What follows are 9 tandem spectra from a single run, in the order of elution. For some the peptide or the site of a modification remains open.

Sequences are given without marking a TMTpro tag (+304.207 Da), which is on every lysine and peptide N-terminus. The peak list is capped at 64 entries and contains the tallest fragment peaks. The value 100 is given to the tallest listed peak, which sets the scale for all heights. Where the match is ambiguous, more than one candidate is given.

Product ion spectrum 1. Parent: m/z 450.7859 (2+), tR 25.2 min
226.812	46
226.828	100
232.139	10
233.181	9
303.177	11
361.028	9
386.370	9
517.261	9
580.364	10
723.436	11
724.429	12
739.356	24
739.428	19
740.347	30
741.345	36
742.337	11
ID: none found

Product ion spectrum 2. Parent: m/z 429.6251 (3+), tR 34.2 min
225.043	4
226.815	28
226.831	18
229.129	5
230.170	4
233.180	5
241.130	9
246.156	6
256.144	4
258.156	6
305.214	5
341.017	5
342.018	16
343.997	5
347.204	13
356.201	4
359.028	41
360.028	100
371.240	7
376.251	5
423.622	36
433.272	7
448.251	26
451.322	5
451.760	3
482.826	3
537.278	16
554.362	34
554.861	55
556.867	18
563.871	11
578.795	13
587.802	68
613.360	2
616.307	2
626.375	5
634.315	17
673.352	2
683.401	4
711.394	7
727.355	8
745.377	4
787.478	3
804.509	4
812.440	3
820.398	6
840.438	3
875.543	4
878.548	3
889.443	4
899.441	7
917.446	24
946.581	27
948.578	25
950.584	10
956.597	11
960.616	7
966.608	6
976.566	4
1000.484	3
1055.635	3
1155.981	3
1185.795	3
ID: unassigned

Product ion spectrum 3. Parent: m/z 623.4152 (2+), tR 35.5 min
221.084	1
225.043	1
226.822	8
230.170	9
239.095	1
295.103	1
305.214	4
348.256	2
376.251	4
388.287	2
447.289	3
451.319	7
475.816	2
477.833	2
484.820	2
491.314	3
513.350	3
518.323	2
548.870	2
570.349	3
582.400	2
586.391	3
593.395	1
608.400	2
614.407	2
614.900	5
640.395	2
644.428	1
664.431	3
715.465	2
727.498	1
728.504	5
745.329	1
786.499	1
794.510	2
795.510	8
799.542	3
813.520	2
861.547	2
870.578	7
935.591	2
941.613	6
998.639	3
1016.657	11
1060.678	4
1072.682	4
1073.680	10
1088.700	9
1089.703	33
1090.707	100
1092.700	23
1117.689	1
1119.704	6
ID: none found

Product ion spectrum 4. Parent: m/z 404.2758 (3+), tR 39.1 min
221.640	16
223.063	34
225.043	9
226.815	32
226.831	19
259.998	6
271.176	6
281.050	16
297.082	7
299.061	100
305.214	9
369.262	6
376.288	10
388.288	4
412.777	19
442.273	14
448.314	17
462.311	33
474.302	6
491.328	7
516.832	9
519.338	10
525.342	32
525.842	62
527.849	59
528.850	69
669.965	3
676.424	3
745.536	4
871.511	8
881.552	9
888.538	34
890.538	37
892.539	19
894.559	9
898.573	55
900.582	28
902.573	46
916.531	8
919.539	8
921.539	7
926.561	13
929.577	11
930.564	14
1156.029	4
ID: no peptide assigned

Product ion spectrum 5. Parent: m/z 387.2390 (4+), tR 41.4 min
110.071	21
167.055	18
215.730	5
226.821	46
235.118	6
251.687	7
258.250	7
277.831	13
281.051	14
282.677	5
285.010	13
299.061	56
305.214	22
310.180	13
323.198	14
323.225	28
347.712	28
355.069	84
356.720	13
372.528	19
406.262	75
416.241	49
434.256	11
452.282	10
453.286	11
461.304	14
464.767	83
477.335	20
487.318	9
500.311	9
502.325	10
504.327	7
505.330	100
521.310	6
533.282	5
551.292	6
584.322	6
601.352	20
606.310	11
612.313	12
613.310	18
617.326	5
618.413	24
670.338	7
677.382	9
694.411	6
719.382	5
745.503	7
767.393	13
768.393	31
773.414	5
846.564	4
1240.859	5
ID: unassigned

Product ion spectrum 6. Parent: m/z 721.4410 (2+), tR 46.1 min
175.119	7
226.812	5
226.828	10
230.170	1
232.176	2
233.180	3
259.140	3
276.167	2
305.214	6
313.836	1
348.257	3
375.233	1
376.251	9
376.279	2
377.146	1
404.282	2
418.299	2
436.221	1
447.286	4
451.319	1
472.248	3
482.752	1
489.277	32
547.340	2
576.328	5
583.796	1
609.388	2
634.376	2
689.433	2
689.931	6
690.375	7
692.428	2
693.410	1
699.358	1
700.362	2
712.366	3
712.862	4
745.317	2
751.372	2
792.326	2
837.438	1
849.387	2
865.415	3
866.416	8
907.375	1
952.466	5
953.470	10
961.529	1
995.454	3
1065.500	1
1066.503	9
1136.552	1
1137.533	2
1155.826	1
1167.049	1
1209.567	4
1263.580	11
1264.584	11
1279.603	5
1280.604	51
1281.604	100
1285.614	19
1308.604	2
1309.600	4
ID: unknown
Some peaks fit a peptide that may have been co-isolated: AAENFDNVTR (2+), giving y1 = 175.12, y2 = 276.17, y3 = 375.23, b2 = 447.29, y4 = 489.28, b3 = 576.33, b4 = 690.38, y6 = 751.37, b5 = 837.44, y7 = 865.42, b6 = 952.47, y9 = 1065.50

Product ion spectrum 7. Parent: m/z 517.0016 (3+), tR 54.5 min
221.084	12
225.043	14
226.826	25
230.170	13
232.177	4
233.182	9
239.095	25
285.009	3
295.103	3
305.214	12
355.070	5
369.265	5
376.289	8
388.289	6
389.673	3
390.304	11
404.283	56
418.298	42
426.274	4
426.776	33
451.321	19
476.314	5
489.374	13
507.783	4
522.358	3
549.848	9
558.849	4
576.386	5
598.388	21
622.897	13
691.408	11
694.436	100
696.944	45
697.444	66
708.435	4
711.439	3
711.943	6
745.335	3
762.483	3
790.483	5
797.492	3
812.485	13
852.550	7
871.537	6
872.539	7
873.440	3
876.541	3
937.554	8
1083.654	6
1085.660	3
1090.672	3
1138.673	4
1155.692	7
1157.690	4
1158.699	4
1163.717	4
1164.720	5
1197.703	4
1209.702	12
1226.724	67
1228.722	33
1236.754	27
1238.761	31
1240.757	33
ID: unknown

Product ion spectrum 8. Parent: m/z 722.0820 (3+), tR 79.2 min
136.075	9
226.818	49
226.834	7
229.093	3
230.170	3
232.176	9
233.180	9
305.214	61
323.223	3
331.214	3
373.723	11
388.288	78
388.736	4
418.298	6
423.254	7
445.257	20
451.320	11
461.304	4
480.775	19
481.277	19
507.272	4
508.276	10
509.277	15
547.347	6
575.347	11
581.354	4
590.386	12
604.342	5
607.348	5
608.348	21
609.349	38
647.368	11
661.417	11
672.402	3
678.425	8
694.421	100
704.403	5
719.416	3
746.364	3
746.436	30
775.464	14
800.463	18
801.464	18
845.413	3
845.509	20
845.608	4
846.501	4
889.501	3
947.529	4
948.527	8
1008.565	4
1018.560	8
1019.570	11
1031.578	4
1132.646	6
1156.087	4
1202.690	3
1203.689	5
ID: no reliable match

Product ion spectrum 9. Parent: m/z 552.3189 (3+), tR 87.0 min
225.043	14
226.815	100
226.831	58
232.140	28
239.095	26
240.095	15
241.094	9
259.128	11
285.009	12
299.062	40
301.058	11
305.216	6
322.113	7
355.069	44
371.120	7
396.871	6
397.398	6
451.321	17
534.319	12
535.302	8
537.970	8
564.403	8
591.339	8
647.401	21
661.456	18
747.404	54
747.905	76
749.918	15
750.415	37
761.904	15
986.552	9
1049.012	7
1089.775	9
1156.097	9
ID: unknown

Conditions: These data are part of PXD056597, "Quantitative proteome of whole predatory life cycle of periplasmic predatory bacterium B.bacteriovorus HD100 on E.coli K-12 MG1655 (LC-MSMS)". Material from Bdellovibrio bacteriovorus HD100 was analysed. The protease used was trypsin. Instrument = Orbitrap Fusion Lumos.